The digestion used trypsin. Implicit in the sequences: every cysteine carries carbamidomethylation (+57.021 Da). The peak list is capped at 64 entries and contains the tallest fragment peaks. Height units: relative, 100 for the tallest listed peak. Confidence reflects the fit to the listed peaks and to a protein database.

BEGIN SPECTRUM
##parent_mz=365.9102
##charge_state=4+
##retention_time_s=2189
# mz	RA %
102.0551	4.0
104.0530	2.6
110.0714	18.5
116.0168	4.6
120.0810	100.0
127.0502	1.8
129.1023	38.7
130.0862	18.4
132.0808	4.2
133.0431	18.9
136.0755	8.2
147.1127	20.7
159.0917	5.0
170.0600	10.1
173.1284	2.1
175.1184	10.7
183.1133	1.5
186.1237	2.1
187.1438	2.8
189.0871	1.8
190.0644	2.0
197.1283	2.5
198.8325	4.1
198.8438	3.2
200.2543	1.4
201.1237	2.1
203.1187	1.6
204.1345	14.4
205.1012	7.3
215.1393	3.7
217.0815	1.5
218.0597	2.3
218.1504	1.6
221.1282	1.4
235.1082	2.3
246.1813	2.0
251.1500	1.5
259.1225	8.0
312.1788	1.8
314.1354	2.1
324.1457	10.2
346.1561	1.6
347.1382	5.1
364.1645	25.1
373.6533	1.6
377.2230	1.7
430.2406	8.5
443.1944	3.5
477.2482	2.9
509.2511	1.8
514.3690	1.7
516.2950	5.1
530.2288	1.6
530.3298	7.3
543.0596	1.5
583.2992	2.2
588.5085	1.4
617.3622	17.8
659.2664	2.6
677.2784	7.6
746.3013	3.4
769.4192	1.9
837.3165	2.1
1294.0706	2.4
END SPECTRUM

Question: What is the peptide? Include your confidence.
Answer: HWHSECFLCGK
Match confidence: 99%

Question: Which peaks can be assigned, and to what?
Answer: [(102.0551, "immonium E"), (110.0714, "immonium H"), (120.0810, "immonium F"), (129.1023, "y1-H2O"), (130.0862, "y1-NH3"), (133.0431, "immonium C(cam)"), (147.1127, "y1"), (159.0917, "immonium W"), (186.1237, "y2-H2O"), (189.0871, "internal SE-CO"), (190.0644, "internal CG-CO"), (204.1345, "y2"), (217.0815, "internal SE"), (218.0597, "internal CG"), (324.1457, "b2"), (346.1561, "y3-H2O"), (347.1382, "y3-NH3"), (364.1645, "y3"), (443.1944, "b3-H2O"), (477.2482, "y4"), (530.2288, "b4-H2O"), (659.2664, "b5-H2O"), (677.2784, "b5"), (837.3165, "b6")]

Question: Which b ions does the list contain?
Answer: b2, b5 and b6.